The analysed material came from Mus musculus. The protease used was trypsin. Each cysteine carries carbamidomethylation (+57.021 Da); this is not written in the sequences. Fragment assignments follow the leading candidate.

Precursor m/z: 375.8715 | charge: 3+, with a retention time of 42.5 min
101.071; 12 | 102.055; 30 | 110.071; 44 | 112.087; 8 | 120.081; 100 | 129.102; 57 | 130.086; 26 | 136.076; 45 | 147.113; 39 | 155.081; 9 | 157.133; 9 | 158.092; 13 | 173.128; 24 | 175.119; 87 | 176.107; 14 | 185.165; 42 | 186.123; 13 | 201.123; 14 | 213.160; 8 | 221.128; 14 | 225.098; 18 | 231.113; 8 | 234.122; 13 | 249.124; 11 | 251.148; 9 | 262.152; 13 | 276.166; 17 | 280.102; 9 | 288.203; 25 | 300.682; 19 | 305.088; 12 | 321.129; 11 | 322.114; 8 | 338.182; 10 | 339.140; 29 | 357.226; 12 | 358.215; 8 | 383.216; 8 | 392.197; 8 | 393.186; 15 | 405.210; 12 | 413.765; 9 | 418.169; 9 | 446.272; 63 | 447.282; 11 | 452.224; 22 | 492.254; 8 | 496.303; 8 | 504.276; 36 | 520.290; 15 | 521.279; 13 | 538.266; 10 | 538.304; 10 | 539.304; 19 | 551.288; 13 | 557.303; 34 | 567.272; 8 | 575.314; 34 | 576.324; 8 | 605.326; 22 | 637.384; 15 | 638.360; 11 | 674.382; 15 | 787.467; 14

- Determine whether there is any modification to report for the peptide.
  No.

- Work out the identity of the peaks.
  175.119: y1, 288.203: y2, 446.272: y4, 575.314: y5, 674.382: y6, 787.467: y7, 339.140: b3, 452.224: b4, 551.288: b5, 158.092: y1-NH3, 357.226: y3-H2O, 557.303: y5-H2O, 321.129: b3-H2O, 322.114: b3-NH3, 338.182: int. SHI, 102.055: Imm-E, 110.071: Imm-H, 112.087: Imm-R-NH3

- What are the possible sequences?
  NSHIVEASIR
Confidence in the match: firm, 99%

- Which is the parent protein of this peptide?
  G protein-activated inward rectifier potassium channel 4 (Kcnj5, P48545), residues 226 to 235 (other genes whose proteins hold it: 1).